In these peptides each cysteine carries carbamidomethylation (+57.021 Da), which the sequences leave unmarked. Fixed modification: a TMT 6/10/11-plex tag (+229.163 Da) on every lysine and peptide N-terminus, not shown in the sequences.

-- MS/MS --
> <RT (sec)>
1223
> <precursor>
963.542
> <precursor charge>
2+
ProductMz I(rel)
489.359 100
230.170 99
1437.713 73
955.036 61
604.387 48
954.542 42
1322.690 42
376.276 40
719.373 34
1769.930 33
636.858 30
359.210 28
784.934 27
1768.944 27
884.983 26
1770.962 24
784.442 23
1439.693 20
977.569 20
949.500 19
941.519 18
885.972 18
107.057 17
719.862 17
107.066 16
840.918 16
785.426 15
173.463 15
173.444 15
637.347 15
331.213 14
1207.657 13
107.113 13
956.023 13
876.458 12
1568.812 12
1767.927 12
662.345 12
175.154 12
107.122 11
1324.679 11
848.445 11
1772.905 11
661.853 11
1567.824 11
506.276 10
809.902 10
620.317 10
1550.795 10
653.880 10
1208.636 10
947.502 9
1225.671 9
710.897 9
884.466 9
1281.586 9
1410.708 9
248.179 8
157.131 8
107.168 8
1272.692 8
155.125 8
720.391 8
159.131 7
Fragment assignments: 230.170 whole tag, 331.213 a1, 359.210 b1, 376.276 y1, 489.359 y2, 506.276 b2, 604.387 y3, 620.317 b3, 653.880 y7^2, 661.853 b7^2, 710.897 y8^2, 719.373 b8^2, 784.442 y9^2, 848.445 y5, 949.500 y6, 954.542 prec-H2O^2, 955.036 prec-NH3^2, 977.569 b4, 1207.657 b6, 1322.690 b7, 1437.713 b8, 1550.795 b9
Candidate: EFNKTEDDLK (99%)
Calculated monoisotopic mass: 1925.0714 Da
Intensity explained: 55%
Observed mass: 1925.069 Da
Order not fixed by the main ion series: none

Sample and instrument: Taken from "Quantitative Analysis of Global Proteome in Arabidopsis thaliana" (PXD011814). Taxon: Arabidopsis thaliana. Sample conditions: material: seedling. Proteolysis: trypsin. The instrument was Q Exactive, and the fragmentation method was HCD.